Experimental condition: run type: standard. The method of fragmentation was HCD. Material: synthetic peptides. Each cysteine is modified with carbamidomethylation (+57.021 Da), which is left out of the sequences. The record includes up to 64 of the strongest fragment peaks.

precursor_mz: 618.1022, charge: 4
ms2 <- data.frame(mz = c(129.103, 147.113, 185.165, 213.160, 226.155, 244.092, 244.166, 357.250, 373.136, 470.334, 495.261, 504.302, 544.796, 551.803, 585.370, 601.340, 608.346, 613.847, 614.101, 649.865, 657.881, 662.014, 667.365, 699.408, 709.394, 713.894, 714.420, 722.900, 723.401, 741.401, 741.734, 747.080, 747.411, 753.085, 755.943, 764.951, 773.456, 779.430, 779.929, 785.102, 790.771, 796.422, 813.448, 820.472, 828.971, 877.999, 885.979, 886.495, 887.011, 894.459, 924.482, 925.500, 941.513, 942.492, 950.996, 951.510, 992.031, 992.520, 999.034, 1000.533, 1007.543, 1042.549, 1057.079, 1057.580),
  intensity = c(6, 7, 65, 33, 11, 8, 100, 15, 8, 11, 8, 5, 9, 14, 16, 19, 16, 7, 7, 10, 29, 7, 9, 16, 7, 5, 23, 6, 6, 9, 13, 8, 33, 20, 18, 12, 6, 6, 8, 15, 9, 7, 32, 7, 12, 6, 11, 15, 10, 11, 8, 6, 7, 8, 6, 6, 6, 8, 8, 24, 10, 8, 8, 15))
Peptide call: VLNEEIPRHLLLTQNNDIIPK (99%)
Molecular formula: C110H185N31O33; Precursor error: +1.9 ppm; Explained intensity: 71%; Neutral mass: 2468.380 Da
Assignments:
- 147.113: y1
- 244.166: y2
- 357.250: y3
- 470.334: y4
- 585.370: y5
- 699.408: y6
- 813.448: y7
- 941.513: y8
- 1042.549: y9
- 886.495: y15++
- 753.085: y19+++
- 790.771: y20+++
- 213.160: b2
- 951.510: b8
- 544.796: b9++
- 601.340: b10++
- 657.881: b11++
- 714.420: b12++
- 764.951: b13++
- 828.971: b14++
- 1000.533: b17++
- 667.365: b17+++
- 1057.079: b18++
- 129.103: y1-H2O
- 226.155: y2-H2O
- 796.422: y7-NH3
- 924.482: y8-NH3
- 877.999: y15-NH3++
- 755.943: b13-H2O++
- 820.472: b14-NH3++
- 992.031: b17-NH3++
- 185.165: a2
- 613.847: prec-NH3++++
- 244.092: internal-NE
- 373.136: internal-NEE
- 504.302: internal-IPRH
- 614.101: prec-NH3++++ iso1
- 1057.580: b18++ iso1